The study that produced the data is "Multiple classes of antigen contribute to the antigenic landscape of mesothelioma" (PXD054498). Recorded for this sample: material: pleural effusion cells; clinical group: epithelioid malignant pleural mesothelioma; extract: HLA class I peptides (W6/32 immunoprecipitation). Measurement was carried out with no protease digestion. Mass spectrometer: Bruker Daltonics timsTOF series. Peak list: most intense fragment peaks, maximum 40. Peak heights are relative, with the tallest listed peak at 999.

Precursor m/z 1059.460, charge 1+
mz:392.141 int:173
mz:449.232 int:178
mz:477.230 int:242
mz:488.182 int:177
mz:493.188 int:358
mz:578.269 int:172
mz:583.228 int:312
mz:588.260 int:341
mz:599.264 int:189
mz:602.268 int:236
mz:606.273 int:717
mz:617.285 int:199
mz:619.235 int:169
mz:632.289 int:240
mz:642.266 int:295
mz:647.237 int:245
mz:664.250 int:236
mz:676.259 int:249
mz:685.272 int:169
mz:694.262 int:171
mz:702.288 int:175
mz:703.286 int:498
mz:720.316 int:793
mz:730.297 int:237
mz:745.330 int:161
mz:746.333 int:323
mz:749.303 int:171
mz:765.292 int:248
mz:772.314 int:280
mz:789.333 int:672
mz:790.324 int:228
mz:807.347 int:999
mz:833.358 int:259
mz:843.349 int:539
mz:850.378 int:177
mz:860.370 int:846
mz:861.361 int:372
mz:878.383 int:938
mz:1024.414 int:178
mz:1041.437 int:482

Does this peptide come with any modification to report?
Nope.

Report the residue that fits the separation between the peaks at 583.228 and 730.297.
The gap amounts to 147.069; the matching residue is phenylalanine (F) at residue mass 147.068.

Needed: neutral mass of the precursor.
Multiplying (m/z − 1.00728) by 1 gives a neutral mass of 1058.453 Da.

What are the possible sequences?
LTDFENSAY (99%)

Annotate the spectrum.
392.141 is int DFE | 449.232 is a4 | 477.230 is b4 | 493.188 is int TDFE | 583.228 is y5 | 588.260 is b5-H2O | 606.273 is b5 | 703.286 is b6-NH3 | 720.316 is b6 | 730.297 is y6 | 789.333 is b7-H2O | 790.324 is b7-NH3 | 807.347 is b7 | 850.378 is a8 | 860.370 is b8-H2O | 861.361 is b8-NH3 | 878.383 is b8 | 1041.437 is p-H2O

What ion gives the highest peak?
Assignment for m/z 807.347: b7, i.e. the first 7 residues (LTDFENS), charge 1+.